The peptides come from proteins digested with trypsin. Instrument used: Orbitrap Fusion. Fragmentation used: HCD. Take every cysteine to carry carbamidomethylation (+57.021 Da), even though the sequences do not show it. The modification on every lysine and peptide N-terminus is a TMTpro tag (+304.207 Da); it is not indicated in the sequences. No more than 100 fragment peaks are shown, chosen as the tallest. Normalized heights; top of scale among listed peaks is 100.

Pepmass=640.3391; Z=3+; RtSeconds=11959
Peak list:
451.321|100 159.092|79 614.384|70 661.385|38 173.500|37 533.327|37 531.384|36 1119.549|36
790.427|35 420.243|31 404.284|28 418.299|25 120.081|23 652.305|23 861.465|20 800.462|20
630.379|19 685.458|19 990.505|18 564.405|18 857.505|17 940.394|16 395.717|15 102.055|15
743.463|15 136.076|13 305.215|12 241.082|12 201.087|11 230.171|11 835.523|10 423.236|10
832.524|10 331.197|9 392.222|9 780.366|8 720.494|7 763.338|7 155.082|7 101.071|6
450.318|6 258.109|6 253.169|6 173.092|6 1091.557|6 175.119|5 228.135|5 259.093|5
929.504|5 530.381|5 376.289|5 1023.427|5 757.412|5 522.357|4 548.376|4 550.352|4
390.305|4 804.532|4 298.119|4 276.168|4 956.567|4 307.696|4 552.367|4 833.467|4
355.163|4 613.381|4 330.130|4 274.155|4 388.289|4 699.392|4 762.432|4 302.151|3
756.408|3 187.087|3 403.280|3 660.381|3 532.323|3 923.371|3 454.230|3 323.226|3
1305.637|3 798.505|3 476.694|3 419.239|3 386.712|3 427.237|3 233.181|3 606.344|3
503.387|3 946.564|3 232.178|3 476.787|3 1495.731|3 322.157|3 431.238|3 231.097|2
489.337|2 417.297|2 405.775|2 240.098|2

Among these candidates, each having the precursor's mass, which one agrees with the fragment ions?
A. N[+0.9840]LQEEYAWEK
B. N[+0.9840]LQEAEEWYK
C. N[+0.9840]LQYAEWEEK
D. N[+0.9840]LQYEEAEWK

The peptide is N[+0.9840]LQEAEEWYK (B).

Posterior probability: 99%
Peaks accounted for: 451.321 y1 | 159.092 imm. W | 614.384 y2 | 661.385 b3 | 533.327 b2 | 1119.549 b7 | 790.427 b4 | 420.243 b1 | 861.465 b5 | 800.462 y3 | 990.505 b6 | 102.055 imm. E | 136.076 imm. Y | 305.215 cleaved tag | 241.082 internal-EE-H2O | 201.087 internal-EA | 392.222 y3-NH3++ | 101.071 imm. Q | 258.109 internal-QE | 173.092 internal-EA-CO | 1091.557 a7 | 259.093 internal-EE | 929.504 y4 | 307.696 y2++ | 833.467 a5 | 330.130 internal-EAE | 762.432 a4 | 1305.637 b8 | 231.097 internal-EE-CO | 240.098 internal-QE-H2O